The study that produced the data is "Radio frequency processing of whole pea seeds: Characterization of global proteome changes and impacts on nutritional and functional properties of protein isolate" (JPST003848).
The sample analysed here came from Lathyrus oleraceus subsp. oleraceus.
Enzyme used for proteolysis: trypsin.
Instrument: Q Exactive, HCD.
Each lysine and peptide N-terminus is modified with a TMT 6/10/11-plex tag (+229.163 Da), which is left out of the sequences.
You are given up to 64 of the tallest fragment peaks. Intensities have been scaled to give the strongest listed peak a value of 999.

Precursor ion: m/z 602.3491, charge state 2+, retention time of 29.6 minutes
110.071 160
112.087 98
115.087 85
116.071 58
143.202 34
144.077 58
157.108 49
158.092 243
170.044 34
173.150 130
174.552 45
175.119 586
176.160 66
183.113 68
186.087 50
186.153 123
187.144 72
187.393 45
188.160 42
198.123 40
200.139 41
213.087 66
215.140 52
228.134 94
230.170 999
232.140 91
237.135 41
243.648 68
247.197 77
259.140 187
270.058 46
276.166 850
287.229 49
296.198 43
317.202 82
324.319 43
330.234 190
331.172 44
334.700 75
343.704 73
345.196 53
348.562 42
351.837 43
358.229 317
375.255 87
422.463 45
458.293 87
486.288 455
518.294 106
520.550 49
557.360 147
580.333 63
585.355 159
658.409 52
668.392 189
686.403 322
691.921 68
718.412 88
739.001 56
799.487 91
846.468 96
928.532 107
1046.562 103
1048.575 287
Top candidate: QQVTLETR (99%)
Modifications: only the fixed ones
Molecular formula: C48[13C]4H91N14[15N]O17
Calculated mass: 1202.6822 Da
Precursor error: +1.2 ppm
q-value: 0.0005
Source protein: Glucose-6-phosphate isomerase (KIW84_011990, A0A9D5BGD5)
Location: 55-62
Precursor neutral mass: 1202.684 Da
Order not fixed by the main ion series: none
Matched peaks: 112.087 = imm R-NH3, 157.108 = y1-H2O, 158.092 = y1-NH3, 175.119 = y1, 187.144 = int TL-CO, 200.139 = int QV-CO, 215.140 = int TL, 228.134 = int QV, 230.170 = cleaved tag, 259.140 = y2-NH3, 276.166 = y2, 330.234 = a1, 358.229 = b1, 458.293 = a2, 486.288 = b2, 518.294 = y4, 557.360 = a3, 585.355 = b3, 658.409 = a4, 668.392 = b4-H2O, 686.403 = b4, 718.412 = y6, 799.487 = b5, 846.468 = y7, 928.532 = b6